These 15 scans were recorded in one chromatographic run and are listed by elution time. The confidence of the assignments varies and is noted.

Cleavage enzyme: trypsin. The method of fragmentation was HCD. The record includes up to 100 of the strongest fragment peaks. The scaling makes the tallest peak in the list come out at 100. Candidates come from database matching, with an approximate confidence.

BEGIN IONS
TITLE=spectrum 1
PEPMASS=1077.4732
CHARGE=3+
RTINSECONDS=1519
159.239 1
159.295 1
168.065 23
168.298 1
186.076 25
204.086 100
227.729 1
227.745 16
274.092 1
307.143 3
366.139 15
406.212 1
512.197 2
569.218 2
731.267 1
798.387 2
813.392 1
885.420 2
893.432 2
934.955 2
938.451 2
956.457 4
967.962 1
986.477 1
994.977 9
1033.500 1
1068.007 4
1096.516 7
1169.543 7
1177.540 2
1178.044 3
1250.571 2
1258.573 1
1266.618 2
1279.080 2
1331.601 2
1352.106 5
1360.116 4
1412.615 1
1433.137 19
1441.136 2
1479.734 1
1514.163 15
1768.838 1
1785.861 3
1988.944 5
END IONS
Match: LNQASFHSAPNVN[Glycan:HexNAc4Hex3Fuc1]VC[Carbamidomethyl]K - 0.90
Fragment assignments: [(307.143, "y2"), (406.212, "y3"), (798.387, "b7"), (885.420, "b8"), (956.457, "b9"), (1266.618, "b12"), (1479.734, "b14"), (813.392, "y7-17"), (938.451, "b9-18"), (168.065, "oxonium HexNAc-2H2O"), (186.076, "oxonium HexNAc-H2O"), (204.086, "oxonium HexNAc"), (366.139, "oxonium HexHexNAc"), (512.197, "oxonium HexHexNAcFuc"), (893.432, "Y0^2+"), (994.977, "Y1^2+"), (1068.007, "Y1+Fuc^2+"), (1096.516, "Y2^2+"), (1169.543, "Y2+Fuc^2+"), (1177.540, "Y3^2+"), (1258.573, "Y4^2+"), (1785.861, "Y0"), (1988.944, "Y1"), (1178.044, "Y3^2+ 13C")]

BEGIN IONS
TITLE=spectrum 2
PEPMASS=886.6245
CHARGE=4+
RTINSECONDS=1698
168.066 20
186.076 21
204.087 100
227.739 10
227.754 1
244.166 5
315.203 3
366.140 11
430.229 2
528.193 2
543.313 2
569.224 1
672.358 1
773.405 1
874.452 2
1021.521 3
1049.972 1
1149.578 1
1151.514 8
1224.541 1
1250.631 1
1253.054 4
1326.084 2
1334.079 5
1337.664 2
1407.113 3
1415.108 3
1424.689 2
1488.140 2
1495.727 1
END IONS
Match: GTN[Glycan:HexNAc4Hex3Fuc1]ESDASSTQFTTEIDAPK - 0.90
Fragment assignments: [(244.166, "y2"), (315.203, "y3"), (430.229, "y4"), (543.313, "y5"), (672.358, "y6"), (773.405, "y7"), (874.452, "y8"), (1021.521, "y9"), (1149.578, "y10"), (1250.631, "y11"), (1337.664, "y12"), (1424.689, "y13"), (1495.727, "y14"), (168.066, "oxonium HexNAc-2H2O"), (186.076, "oxonium HexNAc-H2O"), (204.087, "oxonium HexNAc"), (366.140, "oxonium HexHexNAc"), (528.193, "oxonium Hex2HexNAc"), (1049.972, "Y0^2+"), (1151.514, "Y1^2+"), (1224.541, "Y1+Fuc^2+"), (1253.054, "Y2^2+"), (1326.084, "Y2+Fuc^2+"), (1334.079, "Y3^2+"), (1415.108, "Y4^2+")]

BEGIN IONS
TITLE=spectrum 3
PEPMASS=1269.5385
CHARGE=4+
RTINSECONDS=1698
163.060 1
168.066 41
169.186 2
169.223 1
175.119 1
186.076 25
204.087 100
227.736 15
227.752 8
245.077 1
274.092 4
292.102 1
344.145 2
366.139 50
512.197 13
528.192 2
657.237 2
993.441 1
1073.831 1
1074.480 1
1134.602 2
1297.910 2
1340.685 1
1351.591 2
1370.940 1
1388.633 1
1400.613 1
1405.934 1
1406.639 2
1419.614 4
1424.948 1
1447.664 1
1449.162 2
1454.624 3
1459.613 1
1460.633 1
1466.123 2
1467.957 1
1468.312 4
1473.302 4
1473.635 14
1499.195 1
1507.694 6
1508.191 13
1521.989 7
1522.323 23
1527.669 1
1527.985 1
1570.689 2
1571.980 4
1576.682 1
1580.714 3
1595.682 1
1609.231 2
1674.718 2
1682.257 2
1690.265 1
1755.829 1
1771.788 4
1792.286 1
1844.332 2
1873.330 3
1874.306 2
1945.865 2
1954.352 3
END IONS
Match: EDVVFTC[Carbamidomethyl]QVEHDSQPAITEN[Glycan:HexNAc5Hex5Fuc1NeuAc1]HTVR selected as M+1 - 0.90
Fragment assignments: [(175.119, "y1"), (245.077, "b2"), (344.145, "b3"), (1459.613, "b12"), (1674.718, "b14"), (168.066, "oxonium HexNAc-2H2O"), (186.076, "oxonium HexNAc-H2O"), (204.087, "oxonium HexNAc"), (274.092, "oxonium NeuAc-H2O"), (292.102, "oxonium NeuAc"), (366.139, "oxonium HexHexNAc"), (512.197, "oxonium HexHexNAcFuc"), (528.192, "oxonium Hex2HexNAc"), (657.237, "oxonium HexHexNAcNeuAc"), (1507.694, "Y1^2+"), (1580.714, "Y1+Fuc^2+"), (1609.231, "Y2^2+"), (1682.257, "Y2+Fuc^2+"), (1690.265, "Y3^2+"), (1508.191, "Y1^2+ 13C")]

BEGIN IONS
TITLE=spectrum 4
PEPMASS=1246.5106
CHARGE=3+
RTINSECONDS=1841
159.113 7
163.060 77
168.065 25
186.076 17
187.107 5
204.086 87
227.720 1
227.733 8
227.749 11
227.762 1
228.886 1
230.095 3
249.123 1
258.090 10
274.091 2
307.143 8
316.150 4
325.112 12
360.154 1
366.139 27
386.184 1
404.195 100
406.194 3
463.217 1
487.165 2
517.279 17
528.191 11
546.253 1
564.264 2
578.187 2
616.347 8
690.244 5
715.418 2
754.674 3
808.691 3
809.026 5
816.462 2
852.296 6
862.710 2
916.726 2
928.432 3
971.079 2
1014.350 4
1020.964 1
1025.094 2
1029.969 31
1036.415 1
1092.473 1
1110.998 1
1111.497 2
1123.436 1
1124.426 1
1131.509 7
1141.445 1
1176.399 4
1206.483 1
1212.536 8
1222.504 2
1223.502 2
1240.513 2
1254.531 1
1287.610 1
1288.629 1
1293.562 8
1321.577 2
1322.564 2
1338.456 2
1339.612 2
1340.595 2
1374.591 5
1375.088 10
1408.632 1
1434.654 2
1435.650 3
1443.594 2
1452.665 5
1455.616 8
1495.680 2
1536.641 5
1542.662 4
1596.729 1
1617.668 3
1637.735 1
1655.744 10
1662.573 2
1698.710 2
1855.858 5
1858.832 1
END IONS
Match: SVEFTSC[Carbamidomethyl]NDTVVIPC[Carbamidomethyl]K plus an N-glycan near 1882 Da; its composition is open - 0.90
Fragment assignments: [(307.143, "y2"), (404.195, "y3"), (517.279, "y4"), (616.347, "y5"), (715.418, "y6"), (816.462, "y7"), (187.107, "b2"), (316.150, "b3"), (463.217, "b4"), (564.264, "b5"), (1141.445, "b10"), (1240.513, "b11"), (1452.665, "b13"), (386.184, "y3-18"), (546.253, "b5-18"), (1123.436, "b10-18"), (1124.426, "b10-17"), (1222.504, "b11-18"), (1321.577, "b12-18"), (1322.564, "b12-17"), (1434.654, "b13-18"), (1435.650, "b13-17"), (159.113, "a2"), (168.065, "oxonium HexNAc-2H2O"), (186.076, "oxonium HexNAc-H2O"), (204.086, "oxonium HexNAc"), (274.091, "oxonium NeuAc-H2O"), (366.139, "oxonium HexHexNAc"), (528.191, "oxonium Hex2HexNAc"), (754.674, "Y2^3+"), (808.691, "Y3^3+"), (862.710, "Y4^3+"), (916.726, "Y5^3+"), (928.432, "Y0^2+"), (1029.969, "Y1^2+"), (1131.509, "Y2^2+"), (1212.536, "Y3^2+"), (1293.562, "Y4^2+"), (1374.591, "Y5^2+"), (1855.858, "Y0"), (230.095, "internal PC[Carbamidomethyl]-28"), (249.123, "internal FT"), (258.090, "internal PC[Carbamidomethyl]"), (809.026, "Y3^3+ 13C"), (1223.502, "b11-18 13C"), (1375.088, "Y5^2+ 13C")]

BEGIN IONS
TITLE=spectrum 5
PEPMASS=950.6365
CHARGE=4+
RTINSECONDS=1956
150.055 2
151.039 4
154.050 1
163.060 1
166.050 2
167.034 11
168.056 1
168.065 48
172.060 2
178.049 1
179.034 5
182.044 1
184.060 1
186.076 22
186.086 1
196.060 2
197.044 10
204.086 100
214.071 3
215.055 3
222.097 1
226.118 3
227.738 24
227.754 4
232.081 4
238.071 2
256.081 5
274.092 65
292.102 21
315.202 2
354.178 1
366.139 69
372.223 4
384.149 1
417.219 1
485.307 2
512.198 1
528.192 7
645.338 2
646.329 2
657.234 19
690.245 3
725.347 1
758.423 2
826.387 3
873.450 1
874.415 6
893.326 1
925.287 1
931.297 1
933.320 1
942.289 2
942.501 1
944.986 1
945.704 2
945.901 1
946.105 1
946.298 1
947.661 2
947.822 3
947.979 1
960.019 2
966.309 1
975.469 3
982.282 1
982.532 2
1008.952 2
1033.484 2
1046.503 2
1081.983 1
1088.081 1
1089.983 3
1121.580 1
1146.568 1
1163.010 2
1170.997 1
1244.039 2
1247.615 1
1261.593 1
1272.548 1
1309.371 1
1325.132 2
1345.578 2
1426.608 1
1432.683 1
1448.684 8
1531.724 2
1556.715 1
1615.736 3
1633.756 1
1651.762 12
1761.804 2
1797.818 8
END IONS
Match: N[Glycan:HexNAc4Hex5Fuc1NeuAc2]STLC[Carbamidomethyl]DLC[Carbamidomethyl]IGPAK - 0.90
Fragment assignments: [(315.202, "y3"), (372.223, "y4"), (485.307, "y5"), (645.338, "y6"), (758.423, "y7"), (873.450, "y8"), (1033.484, "y9"), (1146.568, "y10"), (1247.615, "y11"), (168.065, "oxonium HexNAc-2H2O"), (186.076, "oxonium HexNAc-H2O"), (204.086, "oxonium HexNAc"), (274.092, "oxonium NeuAc-H2O"), (292.102, "oxonium NeuAc"), (366.139, "oxonium HexHexNAc"), (512.198, "oxonium HexHexNAcFuc"), (528.192, "oxonium Hex2HexNAc"), (657.234, "oxonium HexHexNAcNeuAc"), (826.387, "Y1^2+"), (1008.952, "Y3^2+"), (1089.983, "Y4^2+"), (1170.997, "Y5^2+"), (1448.684, "Y0"), (1651.762, "Y1"), (1797.818, "Y1+Fuc"), (226.118, "internal GPA")]

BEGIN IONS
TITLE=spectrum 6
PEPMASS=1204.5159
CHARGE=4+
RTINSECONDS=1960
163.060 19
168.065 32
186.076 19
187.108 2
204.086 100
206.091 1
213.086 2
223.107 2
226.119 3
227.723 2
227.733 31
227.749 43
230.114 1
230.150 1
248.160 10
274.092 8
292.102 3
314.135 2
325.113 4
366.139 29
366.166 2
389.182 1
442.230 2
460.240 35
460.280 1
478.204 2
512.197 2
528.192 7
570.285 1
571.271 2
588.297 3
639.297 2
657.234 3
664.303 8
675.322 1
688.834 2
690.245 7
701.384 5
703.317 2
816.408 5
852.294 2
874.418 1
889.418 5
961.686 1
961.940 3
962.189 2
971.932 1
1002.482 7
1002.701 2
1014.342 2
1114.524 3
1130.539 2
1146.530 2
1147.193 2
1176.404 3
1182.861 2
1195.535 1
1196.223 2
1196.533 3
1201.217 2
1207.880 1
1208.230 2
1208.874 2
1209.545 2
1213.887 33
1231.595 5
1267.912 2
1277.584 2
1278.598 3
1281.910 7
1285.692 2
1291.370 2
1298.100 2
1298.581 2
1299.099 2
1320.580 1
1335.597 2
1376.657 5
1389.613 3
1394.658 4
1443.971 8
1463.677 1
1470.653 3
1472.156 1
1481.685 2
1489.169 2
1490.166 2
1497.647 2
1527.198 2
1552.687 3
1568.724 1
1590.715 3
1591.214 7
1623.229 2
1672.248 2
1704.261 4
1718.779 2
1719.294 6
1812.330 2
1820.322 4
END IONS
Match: VSPDHQPQPQYVSYNQSSYTQWDLQPDTK carrying about 1378 Da of N-glycan of unsettled composition - 0.90
Fragment assignments: [(248.160, "y2"), (460.240, "y4"), (588.297, "y5"), (701.384, "y6"), (816.408, "y7"), (1002.482, "y8"), (1130.539, "y9"), (1231.595, "y10"), (1394.658, "y11"), (1481.685, "y12"), (1568.724, "y13"), (187.108, "b2"), (664.303, "b6"), (889.418, "b8"), (1114.524, "b10"), (1277.584, "b11"), (639.297, "b11^2+"), (1376.657, "b12"), (688.834, "b12^2+"), (1463.677, "b13"), (1489.169, "b25^2+"), (230.150, "y2-18"), (442.230, "y4-18"), (570.285, "y5-18"), (571.271, "y5-17"), (1209.545, "b21-17^2+"), (168.065, "oxonium HexNAc-2H2O"), (186.076, "oxonium HexNAc-H2O"), (204.086, "oxonium HexNAc"), (366.139, "oxonium HexHexNAc"), (528.192, "oxonium Hex2HexNAc"), (1213.887, "Y1^3+"), (1335.597, "Y3^3+"), (1389.613, "Y4^3+"), (1718.779, "Y0^2+"), (1820.322, "Y1^2+"), (213.086, "internal PD"), (226.119, "internal QP"), (230.114, "internal TQ"), (314.135, "internal PDT"), (389.182, "internal PQY"), (478.204, "internal PDHQ"), (703.317, "internal PDHQPQ"), (1278.598, "b11 13C"), (1719.294, "Y0^2+ 13C")]

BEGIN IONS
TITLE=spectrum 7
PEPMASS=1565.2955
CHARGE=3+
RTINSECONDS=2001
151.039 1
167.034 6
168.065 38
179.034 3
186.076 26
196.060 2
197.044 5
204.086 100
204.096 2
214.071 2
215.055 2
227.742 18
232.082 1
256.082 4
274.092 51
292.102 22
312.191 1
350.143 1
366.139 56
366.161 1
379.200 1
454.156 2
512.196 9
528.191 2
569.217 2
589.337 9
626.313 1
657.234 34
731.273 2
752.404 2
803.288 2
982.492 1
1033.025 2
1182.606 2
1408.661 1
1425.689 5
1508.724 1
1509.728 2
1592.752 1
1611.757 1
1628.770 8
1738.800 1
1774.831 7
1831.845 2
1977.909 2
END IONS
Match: NESLETYPLTMK with an N-glycan of about 3268 Da, composition not settled - 0.90
Fragment assignments: [(379.200, "y3"), (589.337, "y5"), (752.404, "y6"), (982.492, "y8"), (1182.606, "y10"), (168.065, "oxonium HexNAc-2H2O"), (186.076, "oxonium HexNAc-H2O"), (204.086, "oxonium HexNAc"), (274.092, "oxonium NeuAc-H2O"), (292.102, "oxonium NeuAc"), (366.139, "oxonium HexHexNAc"), (512.196, "oxonium HexHexNAcFuc"), (528.191, "oxonium Hex2HexNAc"), (657.234, "oxonium HexHexNAcNeuAc"), (1425.689, "Y0"), (1628.770, "Y1"), (1774.831, "Y1+Fuc"), (1831.845, "Y2"), (1977.909, "Y2+Fuc"), (312.191, "internal PLT")]

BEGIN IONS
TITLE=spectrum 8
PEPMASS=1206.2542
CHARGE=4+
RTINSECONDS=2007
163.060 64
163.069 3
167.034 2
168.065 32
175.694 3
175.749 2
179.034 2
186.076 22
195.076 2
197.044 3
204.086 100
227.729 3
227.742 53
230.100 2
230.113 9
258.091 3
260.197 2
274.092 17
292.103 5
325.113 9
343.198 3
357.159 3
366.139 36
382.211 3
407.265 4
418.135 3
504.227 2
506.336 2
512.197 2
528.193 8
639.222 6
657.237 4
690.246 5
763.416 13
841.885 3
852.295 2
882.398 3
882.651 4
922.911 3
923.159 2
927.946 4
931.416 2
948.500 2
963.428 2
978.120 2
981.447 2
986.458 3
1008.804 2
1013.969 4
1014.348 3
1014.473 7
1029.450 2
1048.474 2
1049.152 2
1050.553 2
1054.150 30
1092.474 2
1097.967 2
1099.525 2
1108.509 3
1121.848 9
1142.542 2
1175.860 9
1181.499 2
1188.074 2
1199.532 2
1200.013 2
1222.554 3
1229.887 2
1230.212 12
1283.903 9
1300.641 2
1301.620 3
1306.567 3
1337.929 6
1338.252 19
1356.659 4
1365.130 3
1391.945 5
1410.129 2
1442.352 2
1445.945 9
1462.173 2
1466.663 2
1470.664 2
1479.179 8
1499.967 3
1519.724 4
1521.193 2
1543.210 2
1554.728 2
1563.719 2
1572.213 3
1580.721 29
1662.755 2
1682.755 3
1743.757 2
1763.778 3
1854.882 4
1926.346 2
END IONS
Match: TQLGNC[Carbamidomethyl]SGIGDPTHYGYSTGQPC[Carbamidomethyl]VFIK carrying about 1865 Da of N-glycan of unsettled composition - 0.90
Fragment assignments: [(260.197, "y2"), (407.265, "y3"), (506.336, "y4"), (763.416, "y6"), (382.211, "y6^2+"), (948.500, "y8"), (1356.659, "y12"), (1519.724, "y13"), (1854.882, "y16"), (927.946, "y16^2+"), (1013.969, "y18^2+"), (1142.542, "y21^2+"), (1222.554, "y22^2+"), (230.113, "b2"), (343.198, "b3"), (1097.967, "b21^2+"), (168.065, "oxonium HexNAc-2H2O"), (186.076, "oxonium HexNAc-H2O"), (204.086, "oxonium HexNAc"), (366.139, "oxonium HexHexNAc"), (528.193, "oxonium Hex2HexNAc"), (986.458, "Y0^3+"), (1054.150, "Y1^3+"), (1121.848, "Y2^3+"), (1175.860, "Y3^3+"), (1229.887, "Y4^3+"), (1283.903, "Y5^3+"), (1479.179, "Y0^2+"), (1580.721, "Y1^2+"), (258.091, "internal PC[Carbamidomethyl]"), (357.159, "internal PC[Carbamidomethyl]V"), (504.227, "internal PC[Carbamidomethyl]VF"), (1014.473, "y18^2+ 13C")]

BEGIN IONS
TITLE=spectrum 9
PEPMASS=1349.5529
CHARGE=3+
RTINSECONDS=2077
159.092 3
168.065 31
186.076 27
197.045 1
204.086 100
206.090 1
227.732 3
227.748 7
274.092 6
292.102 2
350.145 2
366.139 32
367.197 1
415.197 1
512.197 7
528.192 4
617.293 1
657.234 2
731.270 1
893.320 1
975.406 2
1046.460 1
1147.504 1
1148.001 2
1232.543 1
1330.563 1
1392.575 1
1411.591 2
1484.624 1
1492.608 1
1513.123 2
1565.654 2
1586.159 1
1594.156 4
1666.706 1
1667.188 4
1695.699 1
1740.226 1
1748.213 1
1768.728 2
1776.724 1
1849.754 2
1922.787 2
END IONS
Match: not identified

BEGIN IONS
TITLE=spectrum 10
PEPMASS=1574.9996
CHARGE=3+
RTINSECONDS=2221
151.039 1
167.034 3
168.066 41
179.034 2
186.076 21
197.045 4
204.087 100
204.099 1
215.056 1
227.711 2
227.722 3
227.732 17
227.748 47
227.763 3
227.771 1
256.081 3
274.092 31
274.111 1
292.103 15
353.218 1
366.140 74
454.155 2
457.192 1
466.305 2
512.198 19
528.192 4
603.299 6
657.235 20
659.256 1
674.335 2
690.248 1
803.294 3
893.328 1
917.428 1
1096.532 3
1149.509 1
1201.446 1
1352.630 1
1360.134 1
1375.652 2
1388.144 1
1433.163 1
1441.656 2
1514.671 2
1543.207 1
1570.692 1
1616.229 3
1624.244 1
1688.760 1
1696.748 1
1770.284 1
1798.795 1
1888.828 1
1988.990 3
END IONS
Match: AVISLLNETMNEAPEETK, glycosylated (about 2733 Da of glycan, composition uncertain), taking the precursor as the M+1 isotope peak - 0.90
Fragment assignments: [(603.299, "y5"), (674.335, "y6"), (917.428, "y8"), (1149.509, "y10"), (1688.760, "y15-17"), (353.218, "b4-18"), (466.305, "b5-18"), (168.066, "oxonium HexNAc-2H2O"), (186.076, "oxonium HexNAc-H2O"), (204.087, "oxonium HexNAc"), (274.092, "oxonium NeuAc-H2O"), (292.103, "oxonium NeuAc"), (366.140, "oxonium HexHexNAc"), (512.198, "oxonium HexHexNAcFuc"), (528.192, "oxonium Hex2HexNAc"), (657.235, "oxonium HexHexNAcNeuAc"), (1096.532, "Y1^2+"), (1360.134, "Y4^2+"), (1988.990, "Y0"), (457.192, "internal PEET")]

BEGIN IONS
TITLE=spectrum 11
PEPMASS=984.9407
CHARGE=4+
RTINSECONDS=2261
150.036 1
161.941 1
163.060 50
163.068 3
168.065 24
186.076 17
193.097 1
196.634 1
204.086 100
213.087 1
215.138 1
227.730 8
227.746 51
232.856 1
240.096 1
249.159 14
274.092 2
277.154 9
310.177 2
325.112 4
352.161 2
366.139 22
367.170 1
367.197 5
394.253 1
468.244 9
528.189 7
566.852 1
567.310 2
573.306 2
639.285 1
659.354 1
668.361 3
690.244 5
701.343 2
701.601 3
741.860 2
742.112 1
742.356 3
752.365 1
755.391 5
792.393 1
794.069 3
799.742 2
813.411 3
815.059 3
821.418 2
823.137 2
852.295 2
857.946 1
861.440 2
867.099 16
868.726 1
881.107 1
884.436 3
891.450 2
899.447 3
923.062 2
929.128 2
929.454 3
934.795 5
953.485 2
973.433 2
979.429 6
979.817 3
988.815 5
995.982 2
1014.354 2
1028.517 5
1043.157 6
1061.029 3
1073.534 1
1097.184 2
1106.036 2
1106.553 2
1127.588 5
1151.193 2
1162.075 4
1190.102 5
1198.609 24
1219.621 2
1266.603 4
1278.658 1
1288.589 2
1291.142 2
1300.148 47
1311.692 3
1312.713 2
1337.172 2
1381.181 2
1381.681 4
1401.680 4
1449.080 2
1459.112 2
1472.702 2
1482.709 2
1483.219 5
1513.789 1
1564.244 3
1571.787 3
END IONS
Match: YIITWDHVVALSN[Glycan:HexNAc2Hex7]ESTVTGYK - 0.90
Fragment assignments: [(310.177, "y2"), (367.197, "y3"), (468.244, "y4"), (567.310, "y5"), (668.361, "y6"), (755.391, "y7"), (884.436, "y8"), (277.154, "b2"), (792.393, "b6"), (929.454, "b7"), (1028.517, "b8"), (1127.588, "b9"), (1198.609, "b10"), (1311.692, "b11"), (821.418, "b14^2+"), (659.354, "b5-18"), (249.159, "a2"), (168.065, "oxonium HexNAc-2H2O"), (186.076, "oxonium HexNAc-H2O"), (204.086, "oxonium HexNAc"), (366.139, "oxonium HexHexNAc"), (528.189, "oxonium Hex2HexNAc"), (701.343, "Y2^4+"), (741.860, "Y3^4+"), (867.099, "Y1^3+"), (934.795, "Y2^3+"), (988.815, "Y3^3+"), (1300.148, "Y1^2+"), (1401.680, "Y2^2+"), (1482.709, "Y3^2+"), (215.138, "internal IT"), (352.161, "internal DHV"), (742.112, "Y3^4+ 13C"), (742.356, "Y3^4+ 13C2"), (1483.219, "Y3^2+ 13C")]

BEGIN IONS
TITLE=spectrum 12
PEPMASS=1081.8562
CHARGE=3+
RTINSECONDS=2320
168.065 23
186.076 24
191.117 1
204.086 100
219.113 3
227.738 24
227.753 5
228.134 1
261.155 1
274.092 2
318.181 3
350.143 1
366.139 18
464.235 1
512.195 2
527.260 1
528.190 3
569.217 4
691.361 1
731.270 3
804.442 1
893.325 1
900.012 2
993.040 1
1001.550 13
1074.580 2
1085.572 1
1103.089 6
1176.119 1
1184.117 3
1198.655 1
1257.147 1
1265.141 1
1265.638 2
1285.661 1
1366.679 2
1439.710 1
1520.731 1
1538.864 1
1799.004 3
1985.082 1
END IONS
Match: FAVLANNNLQILNIN[Glycan:HexNAc4Hex3Fuc1]K - 0.90
Fragment assignments: [(261.155, "y2"), (219.113, "b2"), (318.181, "b3"), (1085.572, "b10"), (1198.655, "b11"), (1538.864, "b14"), (191.117, "a2"), (168.065, "oxonium HexNAc-2H2O"), (186.076, "oxonium HexNAc-H2O"), (204.086, "oxonium HexNAc"), (366.139, "oxonium HexHexNAc"), (512.195, "oxonium HexHexNAcFuc"), (528.190, "oxonium Hex2HexNAc"), (900.012, "Y0^2+"), (1001.550, "Y1^2+"), (1074.580, "Y1+Fuc^2+"), (1103.089, "Y2^2+"), (1176.119, "Y2+Fuc^2+"), (1184.117, "Y3^2+"), (1265.141, "Y4^2+"), (1799.004, "Y0"), (228.134, "internal NL"), (1265.638, "Y4^2+ 13C")]

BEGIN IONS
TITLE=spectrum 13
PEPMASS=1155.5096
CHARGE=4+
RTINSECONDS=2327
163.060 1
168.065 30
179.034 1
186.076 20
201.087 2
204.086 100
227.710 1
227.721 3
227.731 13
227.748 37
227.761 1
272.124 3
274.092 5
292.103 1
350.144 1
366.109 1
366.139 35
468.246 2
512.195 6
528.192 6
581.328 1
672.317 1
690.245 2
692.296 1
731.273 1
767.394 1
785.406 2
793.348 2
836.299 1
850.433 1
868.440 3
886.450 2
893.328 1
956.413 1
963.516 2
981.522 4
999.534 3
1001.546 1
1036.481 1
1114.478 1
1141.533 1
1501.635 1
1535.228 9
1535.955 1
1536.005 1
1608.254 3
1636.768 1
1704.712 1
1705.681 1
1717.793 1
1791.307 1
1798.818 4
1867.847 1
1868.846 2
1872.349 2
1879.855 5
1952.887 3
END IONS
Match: AEALGETLTLPGLVSADNGTYTC[Carbamidomethyl]EAANK, glycosylated (about 1753 Da of glycan, composition uncertain) - 0.90
Fragment assignments: [(692.296, "y6"), (793.348, "y7"), (956.413, "y8"), (1114.478, "y10"), (1501.635, "y14"), (1867.847, "y18"), (201.087, "b2"), (272.124, "b3"), (672.317, "b7"), (785.406, "b8"), (886.450, "b9"), (999.534, "b10"), (767.394, "b8-18"), (868.440, "b9-18"), (981.522, "b10-18"), (168.065, "oxonium HexNAc-2H2O"), (186.076, "oxonium HexNAc-H2O"), (204.086, "oxonium HexNAc"), (366.139, "oxonium HexHexNAc"), (512.195, "oxonium HexHexNAcFuc"), (528.192, "oxonium Hex2HexNAc"), (1535.228, "Y1^2+"), (1608.254, "Y1+Fuc^2+"), (1636.768, "Y2^2+"), (1717.793, "Y3^2+"), (1798.818, "Y4^2+"), (1879.855, "Y5^2+"), (1868.846, "y18 13C")]

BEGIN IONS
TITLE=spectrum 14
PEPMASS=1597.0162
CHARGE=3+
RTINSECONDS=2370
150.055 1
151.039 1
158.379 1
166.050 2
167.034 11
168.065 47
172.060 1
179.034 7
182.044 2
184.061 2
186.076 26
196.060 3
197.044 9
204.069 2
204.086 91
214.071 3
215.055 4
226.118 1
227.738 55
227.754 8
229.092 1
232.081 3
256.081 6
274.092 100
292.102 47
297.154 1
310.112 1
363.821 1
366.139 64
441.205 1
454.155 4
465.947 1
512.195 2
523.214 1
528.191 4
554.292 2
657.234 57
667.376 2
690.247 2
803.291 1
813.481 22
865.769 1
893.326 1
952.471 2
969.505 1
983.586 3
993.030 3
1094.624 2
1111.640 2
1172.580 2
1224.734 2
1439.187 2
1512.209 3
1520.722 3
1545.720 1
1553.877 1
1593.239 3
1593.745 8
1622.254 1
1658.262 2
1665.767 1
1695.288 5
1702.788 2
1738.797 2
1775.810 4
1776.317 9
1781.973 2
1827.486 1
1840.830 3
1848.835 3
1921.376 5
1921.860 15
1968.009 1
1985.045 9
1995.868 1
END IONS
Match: NN[Glycan:HexNAc5Hex6Fuc1NeuAc3]VTEIQGIPGAASGLIK - 0.90
Fragment assignments: [(813.481, "y9"), (983.586, "y11"), (1111.640, "y12"), (1224.734, "y13"), (1553.877, "y16"), (229.092, "b2"), (969.505, "b9"), (1094.624, "y12-17"), (952.471, "b9-17"), (168.065, "oxonium HexNAc-2H2O"), (186.076, "oxonium HexNAc-H2O"), (204.086, "oxonium HexNAc"), (274.092, "oxonium NeuAc-H2O"), (292.102, "oxonium NeuAc"), (366.139, "oxonium HexHexNAc"), (512.195, "oxonium HexHexNAcFuc"), (528.191, "oxonium Hex2HexNAc"), (657.234, "oxonium HexHexNAcNeuAc"), (993.030, "Y1^2+"), (1781.973, "Y0"), (1985.045, "Y1"), (226.118, "internal PGA"), (297.154, "internal PGAA"), (441.205, "internal PGAASG")]

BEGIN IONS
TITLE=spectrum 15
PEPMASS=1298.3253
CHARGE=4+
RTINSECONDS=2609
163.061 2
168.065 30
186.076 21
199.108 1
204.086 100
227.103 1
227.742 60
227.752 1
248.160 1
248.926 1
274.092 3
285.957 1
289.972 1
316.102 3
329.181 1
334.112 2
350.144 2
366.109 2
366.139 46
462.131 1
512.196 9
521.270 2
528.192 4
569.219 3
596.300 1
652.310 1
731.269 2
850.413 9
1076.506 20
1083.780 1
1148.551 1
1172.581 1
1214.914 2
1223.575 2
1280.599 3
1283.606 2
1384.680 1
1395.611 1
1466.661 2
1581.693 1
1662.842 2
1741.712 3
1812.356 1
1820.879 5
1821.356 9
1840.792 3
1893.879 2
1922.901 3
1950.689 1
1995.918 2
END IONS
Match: no peptide assigned